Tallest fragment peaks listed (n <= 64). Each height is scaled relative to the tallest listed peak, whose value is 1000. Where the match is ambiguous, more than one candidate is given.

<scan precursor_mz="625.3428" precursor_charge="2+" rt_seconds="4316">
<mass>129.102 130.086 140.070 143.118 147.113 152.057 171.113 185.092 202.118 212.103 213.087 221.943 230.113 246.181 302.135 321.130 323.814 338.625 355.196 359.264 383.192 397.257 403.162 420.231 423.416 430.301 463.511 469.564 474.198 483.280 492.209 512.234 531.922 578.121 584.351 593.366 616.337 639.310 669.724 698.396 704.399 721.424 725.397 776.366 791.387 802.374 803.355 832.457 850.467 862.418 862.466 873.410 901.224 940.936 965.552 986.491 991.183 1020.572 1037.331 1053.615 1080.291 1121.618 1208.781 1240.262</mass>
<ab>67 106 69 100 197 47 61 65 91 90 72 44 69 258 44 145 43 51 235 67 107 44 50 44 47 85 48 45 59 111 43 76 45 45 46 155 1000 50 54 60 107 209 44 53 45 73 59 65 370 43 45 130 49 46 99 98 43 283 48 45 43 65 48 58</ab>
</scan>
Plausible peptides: {"QTGLEQYAIVK": 0.99}
PTMs: none
Explained intensity: 66%
Bond coverage: 9 of 10
Protein: CCT-theta (CHLRE_03g168450v5, A8IF08)
Organism: Chlamydomonas reinhardtii
Measured neutral mass: 1248.671 Da
Order taken from the database: G3-L4
Ions assigned:
147.113: y1
246.181: y2
359.264: y3
430.301: y4
593.366: y5
721.424: y6
850.467: y7
1020.572: y9
1121.618: y10
230.113: b2
129.102: y1-H2O
130.086: y1-NH3
704.399: y6-NH3
832.457: y7-H2O
212.103: b2-H2O
213.087: b2-NH3
383.192: b4-NH3
512.234: b5-NH3
639.310: b6-H2O
802.374: b7-H2O
803.355: b7-NH3
873.410: b8-H2O
986.491: b9-H2O
202.118: a2
616.337: parent-H2O++
143.118: int GL-CO
171.113: int GL
492.209: int EQYA

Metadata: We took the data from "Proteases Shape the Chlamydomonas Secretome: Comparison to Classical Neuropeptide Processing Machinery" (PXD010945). In terms of species, the sample is from Chlamydomonas reinhardtii. Sample details: material: soluble secretome of mating gametes; extract: SDS-PAGE gel slice, tryptic digest. Proteins were proteolysed with trypsin. For these measurements the instrument was Orbitrap Fusion.